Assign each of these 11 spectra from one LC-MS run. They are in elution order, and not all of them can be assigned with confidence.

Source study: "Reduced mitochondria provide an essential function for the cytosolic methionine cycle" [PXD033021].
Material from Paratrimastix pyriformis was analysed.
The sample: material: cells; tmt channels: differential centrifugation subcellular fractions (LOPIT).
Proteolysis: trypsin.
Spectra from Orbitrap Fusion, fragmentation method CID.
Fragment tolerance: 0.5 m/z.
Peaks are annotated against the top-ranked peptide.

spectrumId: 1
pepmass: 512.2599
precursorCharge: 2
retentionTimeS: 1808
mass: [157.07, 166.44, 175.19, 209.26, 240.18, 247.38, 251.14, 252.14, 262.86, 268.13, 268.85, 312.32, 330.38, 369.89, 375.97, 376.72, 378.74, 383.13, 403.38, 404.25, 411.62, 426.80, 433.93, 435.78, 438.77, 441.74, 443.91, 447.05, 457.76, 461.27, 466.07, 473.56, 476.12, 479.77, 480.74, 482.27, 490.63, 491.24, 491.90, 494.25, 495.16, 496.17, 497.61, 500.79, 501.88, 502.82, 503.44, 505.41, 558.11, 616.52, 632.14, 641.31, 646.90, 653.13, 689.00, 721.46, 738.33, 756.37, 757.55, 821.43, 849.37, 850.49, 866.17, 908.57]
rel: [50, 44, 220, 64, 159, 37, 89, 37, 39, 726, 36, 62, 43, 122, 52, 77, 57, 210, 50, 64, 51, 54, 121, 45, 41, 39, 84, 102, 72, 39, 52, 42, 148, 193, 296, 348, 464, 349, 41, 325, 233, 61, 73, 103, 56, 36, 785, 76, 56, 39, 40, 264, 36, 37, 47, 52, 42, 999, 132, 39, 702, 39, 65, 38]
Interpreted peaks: none
Hits: unassigned

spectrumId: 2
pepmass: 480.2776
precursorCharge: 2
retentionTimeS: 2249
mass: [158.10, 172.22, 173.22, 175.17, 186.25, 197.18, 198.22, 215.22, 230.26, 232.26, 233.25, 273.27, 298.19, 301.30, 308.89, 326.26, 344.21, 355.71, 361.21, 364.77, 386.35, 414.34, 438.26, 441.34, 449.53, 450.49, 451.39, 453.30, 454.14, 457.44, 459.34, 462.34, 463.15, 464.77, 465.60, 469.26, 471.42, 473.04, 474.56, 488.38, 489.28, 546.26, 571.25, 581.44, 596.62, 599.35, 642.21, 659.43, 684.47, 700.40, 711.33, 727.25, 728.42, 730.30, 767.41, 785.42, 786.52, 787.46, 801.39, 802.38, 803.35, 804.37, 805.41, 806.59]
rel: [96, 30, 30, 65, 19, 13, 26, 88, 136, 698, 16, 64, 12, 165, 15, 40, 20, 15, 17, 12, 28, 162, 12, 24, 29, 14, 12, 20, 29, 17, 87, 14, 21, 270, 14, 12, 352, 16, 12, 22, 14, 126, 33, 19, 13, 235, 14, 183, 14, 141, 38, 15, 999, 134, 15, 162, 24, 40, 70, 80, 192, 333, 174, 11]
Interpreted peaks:
175.17,y1+
232.26,y2+
546.26,y5+
659.43,y6+
301.30,b1+
414.34,b2+
599.35,b4+
728.42,b5+
785.42,b6+
158.10,y1-NH3+
215.22,y2-NH3+
453.30,b3-H2O+
711.33,b5-NH3+
273.27,a1+
386.35,a2+
786.52,b6+ 13C
Hits:
#1 (+229.16)-ALGQEGR (prob. 90%)
Modifications: a TMT 6/10/11-plex tag on the N-terminus | Precursor error: +0.8 ppm | Intensity explained: 54% | Bonds covered: 5 of 6 | Order taken from the database: G3-Q4

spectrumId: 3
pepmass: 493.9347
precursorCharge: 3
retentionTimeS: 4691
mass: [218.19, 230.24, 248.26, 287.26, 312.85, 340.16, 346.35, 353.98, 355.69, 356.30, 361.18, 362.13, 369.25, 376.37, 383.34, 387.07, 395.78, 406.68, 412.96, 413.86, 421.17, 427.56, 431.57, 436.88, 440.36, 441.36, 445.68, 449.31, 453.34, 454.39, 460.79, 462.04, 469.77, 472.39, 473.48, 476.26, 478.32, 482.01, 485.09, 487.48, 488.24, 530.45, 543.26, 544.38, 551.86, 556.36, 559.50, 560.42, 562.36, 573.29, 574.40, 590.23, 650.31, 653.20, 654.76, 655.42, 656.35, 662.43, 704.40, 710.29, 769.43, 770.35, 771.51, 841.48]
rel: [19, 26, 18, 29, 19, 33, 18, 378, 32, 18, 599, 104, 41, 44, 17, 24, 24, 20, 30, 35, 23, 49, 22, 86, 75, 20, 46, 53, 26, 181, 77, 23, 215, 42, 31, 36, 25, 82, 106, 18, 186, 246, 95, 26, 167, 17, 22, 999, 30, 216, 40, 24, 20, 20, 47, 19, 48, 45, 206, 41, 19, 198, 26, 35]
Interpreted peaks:
361.18,y2+
476.26,y3+
573.29,y4+
710.29,y5+
355.69,y5++
543.26,b3+
656.35,b4+
770.35,b5+
454.39,b6++
560.42,b8++
488.24,p-H2O+++
362.13,y2+ 13C
544.38,b3+ 13C
574.40,y4+ 13C
771.51,b5+ 13C
Hits:
#1 (+229.16)-LAEINHPDWR (prob. 95%)
Modifications: a TMT 6/10/11-plex tag on the N-terminus | Precursor error: -0.7 ppm | Intensity explained: 51% | Bonds covered: 6 of 9 | Order taken from the database: L1-E3, W9-R10

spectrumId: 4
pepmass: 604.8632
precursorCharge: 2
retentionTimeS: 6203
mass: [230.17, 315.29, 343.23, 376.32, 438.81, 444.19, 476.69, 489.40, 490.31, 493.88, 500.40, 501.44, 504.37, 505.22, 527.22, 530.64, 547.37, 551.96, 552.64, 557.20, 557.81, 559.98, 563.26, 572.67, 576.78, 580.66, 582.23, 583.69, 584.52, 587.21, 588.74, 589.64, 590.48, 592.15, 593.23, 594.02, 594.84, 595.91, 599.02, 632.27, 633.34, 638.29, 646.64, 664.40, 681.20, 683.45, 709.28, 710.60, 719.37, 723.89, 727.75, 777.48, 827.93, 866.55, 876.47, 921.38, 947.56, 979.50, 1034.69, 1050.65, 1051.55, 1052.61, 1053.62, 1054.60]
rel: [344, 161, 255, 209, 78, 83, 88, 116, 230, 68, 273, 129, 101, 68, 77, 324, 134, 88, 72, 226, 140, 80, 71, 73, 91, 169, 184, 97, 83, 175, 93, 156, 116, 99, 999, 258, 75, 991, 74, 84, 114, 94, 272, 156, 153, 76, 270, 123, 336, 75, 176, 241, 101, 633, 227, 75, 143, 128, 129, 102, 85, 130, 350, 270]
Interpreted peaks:
632.27,y6+
719.37,y7+
866.55,y8+
343.23,b1+
490.31,b2+
664.40,b4+
777.48,b5+
876.47,b6+
947.56,b7+
1034.69,b8+
527.22,y5-H2O+
315.29,a1+
595.91,p-H2O++
Hits:
#1 (+229.16)-IFSSIVASR (prob. 98%)
Modifications: a TMT 6/10/11-plex tag on the N-terminus | Precursor error: -0.8 ppm | Intensity explained: 31% | Bonds covered: 8 of 8 | Order taken from the database: none

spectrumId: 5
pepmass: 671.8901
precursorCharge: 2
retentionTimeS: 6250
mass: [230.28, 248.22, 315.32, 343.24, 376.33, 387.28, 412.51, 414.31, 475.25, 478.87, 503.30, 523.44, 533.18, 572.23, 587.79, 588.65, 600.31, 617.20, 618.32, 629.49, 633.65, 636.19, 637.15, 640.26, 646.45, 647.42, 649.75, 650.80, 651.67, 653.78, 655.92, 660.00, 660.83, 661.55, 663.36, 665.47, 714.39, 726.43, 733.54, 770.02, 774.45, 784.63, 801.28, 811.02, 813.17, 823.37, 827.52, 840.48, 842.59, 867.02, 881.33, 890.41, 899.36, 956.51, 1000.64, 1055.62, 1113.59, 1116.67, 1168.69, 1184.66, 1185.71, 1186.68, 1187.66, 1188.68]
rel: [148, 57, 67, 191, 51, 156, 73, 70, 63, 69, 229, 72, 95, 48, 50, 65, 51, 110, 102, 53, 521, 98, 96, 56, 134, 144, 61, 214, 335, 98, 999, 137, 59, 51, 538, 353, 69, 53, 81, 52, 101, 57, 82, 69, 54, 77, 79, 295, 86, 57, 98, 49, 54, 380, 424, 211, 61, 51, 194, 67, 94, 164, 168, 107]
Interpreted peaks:
387.28,y3+
629.49,y5+
840.48,y7+
1000.64,y8+
343.24,b1+
503.30,b2+
600.31,b3+
714.39,b4+
827.52,b5+
956.51,b6+
1055.62,b7+
1168.69,b8+
726.43,y6-NH3+
475.25,a2+
663.36,p-H2O++
Hits:
#1 (+229.16)-LC(+57.02)PNLEVLR (prob. 95%)
Modifications: a TMT 6/10/11-plex tag on the N-terminus and carbamidomethylation on C2 | Precursor error: +1.1 ppm | Intensity explained: 33% | Bonds covered: 8 of 8 | Order taken from the database: none

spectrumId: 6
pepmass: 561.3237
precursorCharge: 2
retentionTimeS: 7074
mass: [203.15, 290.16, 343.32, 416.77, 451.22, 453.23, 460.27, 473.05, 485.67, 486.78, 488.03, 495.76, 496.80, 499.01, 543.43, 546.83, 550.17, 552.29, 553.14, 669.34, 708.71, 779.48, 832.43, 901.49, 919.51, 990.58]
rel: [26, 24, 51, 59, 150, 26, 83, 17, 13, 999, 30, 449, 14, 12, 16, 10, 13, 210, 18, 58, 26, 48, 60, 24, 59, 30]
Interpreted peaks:
203.15,y2+
290.16,y3+
453.23,y4+
779.48,y8+
343.32,b1+
669.34,b5+
832.43,b6+
919.51,b7+
990.58,b8+
901.49,b7-H2O+
552.29,p-H2O++
Hits:
#1 (+229.16)-LPTGAYSAI (prob. 98%)
Modifications: a TMT 6/10/11-plex tag on the N-terminus | Precursor error: -0.2 ppm | Intensity explained: 24% | Bonds covered: 5 of 8 | Order taken from the database: P2-A5

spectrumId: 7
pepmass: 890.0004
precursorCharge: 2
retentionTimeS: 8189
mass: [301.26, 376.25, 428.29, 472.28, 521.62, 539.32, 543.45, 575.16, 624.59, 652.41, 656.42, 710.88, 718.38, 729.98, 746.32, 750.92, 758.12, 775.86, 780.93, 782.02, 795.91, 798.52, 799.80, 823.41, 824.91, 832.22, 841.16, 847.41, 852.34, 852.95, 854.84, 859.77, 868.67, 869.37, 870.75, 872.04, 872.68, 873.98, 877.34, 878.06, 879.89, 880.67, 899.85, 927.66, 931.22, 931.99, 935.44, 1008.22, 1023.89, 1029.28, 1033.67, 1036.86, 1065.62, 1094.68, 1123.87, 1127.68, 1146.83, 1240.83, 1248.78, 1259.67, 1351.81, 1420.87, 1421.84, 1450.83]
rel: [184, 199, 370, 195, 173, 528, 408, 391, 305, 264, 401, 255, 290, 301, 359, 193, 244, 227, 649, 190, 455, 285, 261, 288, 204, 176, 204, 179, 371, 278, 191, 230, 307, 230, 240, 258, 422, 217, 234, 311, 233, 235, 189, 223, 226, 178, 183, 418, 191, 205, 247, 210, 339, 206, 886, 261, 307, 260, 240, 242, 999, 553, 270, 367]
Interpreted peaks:
746.32,y6+
1123.87,y9+
1351.81,y11+
1450.83,y12+
428.29,b2+
656.42,b4+
870.75,b6+
1033.67,b7+
301.26,a1+
Hits:
#1 (+229.16)-VVPMTIYTVEELR (prob. 55%)

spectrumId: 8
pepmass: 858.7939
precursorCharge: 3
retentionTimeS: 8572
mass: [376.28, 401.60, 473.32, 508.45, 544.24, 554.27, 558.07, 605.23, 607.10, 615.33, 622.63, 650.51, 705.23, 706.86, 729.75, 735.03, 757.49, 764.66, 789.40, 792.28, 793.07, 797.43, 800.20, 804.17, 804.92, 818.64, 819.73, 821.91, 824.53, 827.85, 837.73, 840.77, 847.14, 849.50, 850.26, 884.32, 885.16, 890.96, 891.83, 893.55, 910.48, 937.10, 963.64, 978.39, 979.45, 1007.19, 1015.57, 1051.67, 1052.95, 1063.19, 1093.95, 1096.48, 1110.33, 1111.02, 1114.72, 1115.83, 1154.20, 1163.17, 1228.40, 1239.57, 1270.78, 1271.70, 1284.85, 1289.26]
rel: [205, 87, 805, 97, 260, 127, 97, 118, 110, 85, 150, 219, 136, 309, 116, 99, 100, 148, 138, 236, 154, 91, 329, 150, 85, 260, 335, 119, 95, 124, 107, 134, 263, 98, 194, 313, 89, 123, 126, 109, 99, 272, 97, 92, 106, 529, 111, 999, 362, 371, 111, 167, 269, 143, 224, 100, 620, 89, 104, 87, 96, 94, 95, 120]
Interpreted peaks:
376.28,y1+
473.32,y2+
544.24,y3+
615.33,y4+
789.40,y6+
1015.57,b8+
1114.72,b9+
893.55,b15++
937.10,b16++
1051.67,b19++
1096.48,b9-H2O+
1007.19,b18-H2O++
884.32,b7-H2O+ or b15-H2O++
1115.83,b9+ 13C
Hits:
#1 (+229.16)-ATDGC(+57.02)PALVWDLGSLSSAAPK(+229.16) (prob. 90%)
Modifications: a TMT 6/10/11-plex tag on the N-terminus, carbamidomethylation on C5 and a TMT 6/10/11-plex tag on K21 | Precursor error: +1.3 ppm | Intensity explained: 35% | Bonds covered: 8 of 20 | Order taken from the database: A1-L8, W10-L15

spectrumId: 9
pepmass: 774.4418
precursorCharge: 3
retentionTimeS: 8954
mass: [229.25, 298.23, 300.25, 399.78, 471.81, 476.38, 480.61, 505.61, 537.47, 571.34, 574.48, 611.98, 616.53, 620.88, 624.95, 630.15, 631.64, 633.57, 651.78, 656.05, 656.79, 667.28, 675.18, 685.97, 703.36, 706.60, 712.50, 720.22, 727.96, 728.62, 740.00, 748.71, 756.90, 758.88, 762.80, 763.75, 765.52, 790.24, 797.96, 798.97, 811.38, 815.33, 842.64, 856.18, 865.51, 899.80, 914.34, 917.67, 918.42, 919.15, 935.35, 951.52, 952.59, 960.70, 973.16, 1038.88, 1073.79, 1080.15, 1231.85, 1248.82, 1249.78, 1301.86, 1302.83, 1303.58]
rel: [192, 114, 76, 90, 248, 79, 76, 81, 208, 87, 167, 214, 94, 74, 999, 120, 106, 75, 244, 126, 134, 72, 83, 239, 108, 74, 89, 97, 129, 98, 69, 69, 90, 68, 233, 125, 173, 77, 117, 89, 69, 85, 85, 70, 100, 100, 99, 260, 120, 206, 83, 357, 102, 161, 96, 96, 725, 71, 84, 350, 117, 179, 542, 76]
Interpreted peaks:
571.34,y5+
951.52,y9+
476.38,y9++
1248.82,y12+
624.95,y12++
703.36,b5+
960.70,b8+
1073.79,b9+
685.97,b12++
633.57,b11-H2O++
574.48,a4+
952.59,y9+ 13C
1249.78,y12+ 13C
Hits:
#1 (+229.16)-AMGITLSGIPLSPDPAPVLSR (prob. 85%)
Modifications: a TMT 6/10/11-plex tag on the N-terminus | Precursor error: +0.4 ppm | Intensity explained: 36% | Bonds covered: 5 of 20 | Order taken from the database: A1-T5, L6-G8, P10-S12, P13-A16, P17-R21

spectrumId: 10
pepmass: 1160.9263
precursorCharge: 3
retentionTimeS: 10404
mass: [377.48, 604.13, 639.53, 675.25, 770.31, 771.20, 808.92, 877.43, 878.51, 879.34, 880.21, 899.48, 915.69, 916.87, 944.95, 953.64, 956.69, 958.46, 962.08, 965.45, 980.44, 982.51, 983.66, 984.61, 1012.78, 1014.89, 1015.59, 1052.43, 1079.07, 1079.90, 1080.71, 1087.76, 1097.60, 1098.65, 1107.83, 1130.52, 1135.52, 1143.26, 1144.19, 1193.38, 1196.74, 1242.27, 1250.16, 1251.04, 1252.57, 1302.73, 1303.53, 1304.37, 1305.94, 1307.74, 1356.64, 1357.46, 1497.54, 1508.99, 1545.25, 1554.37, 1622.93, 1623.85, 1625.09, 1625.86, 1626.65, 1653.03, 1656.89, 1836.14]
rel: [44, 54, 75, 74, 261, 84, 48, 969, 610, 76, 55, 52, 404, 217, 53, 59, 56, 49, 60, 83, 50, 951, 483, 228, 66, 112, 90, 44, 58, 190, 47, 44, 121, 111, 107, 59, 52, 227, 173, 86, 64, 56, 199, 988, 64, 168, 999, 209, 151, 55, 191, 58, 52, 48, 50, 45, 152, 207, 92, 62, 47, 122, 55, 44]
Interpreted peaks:
770.31,y6+
982.51,y8+
1097.60,y9+
1196.74,y10+
1302.73,y22++
675.25,b4+
877.43,b6+
915.69,b14++
1014.89,b16++
1079.07,b17++
1143.26,b18++
1250.16,b20++
1307.74,y11-NH3+
965.45,y8-NH3+ or b15++
1356.64,b10-H2O+ or b22++
771.20,y6+ 13C
878.51,b6+ 13C
983.66,y8+ 13C
Hits:
#1 (+229.16)-FNLASDPFRPLLNDVVEQVDPDMLYTSR (prob. 90%)
Modifications: a TMT 6/10/11-plex tag on the N-terminus | Precursor error: -0.8 ppm | Intensity explained: 47% | Bonds covered: 9 of 27 | Order taken from the database: F1-A4, S5-D6, P7-D14, P21-D22, M23-R28

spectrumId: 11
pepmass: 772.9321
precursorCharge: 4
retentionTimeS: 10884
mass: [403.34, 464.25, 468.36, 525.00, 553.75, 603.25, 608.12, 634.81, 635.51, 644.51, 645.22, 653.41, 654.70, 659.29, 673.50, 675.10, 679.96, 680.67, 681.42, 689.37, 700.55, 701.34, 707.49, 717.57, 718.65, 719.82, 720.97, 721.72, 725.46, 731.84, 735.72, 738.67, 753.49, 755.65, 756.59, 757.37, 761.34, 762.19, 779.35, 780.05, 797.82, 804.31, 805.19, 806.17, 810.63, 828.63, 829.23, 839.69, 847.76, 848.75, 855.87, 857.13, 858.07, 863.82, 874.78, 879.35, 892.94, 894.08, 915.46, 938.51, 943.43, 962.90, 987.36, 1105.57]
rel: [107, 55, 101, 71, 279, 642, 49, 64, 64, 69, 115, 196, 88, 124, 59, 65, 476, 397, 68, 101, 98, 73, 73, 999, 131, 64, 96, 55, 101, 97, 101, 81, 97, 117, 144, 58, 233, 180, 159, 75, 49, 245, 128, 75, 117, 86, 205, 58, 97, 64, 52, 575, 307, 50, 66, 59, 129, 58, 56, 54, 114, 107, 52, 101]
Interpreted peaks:
707.49,y6+
804.31,y7+
779.35,y15++
828.63,y16++
857.13,y17++
943.43,y19++
717.57,b12++
603.25,y5-NH3+ or b9++
653.41,y12++ or b10++
892.94,y18++ or b16++
1105.57,y10+ or b8+
805.19,y7+ 13C
Hits:
#1 (+229.16)-FLGQFLLGVTAGVPPGLSLSTPSGPYQR (prob. 70%)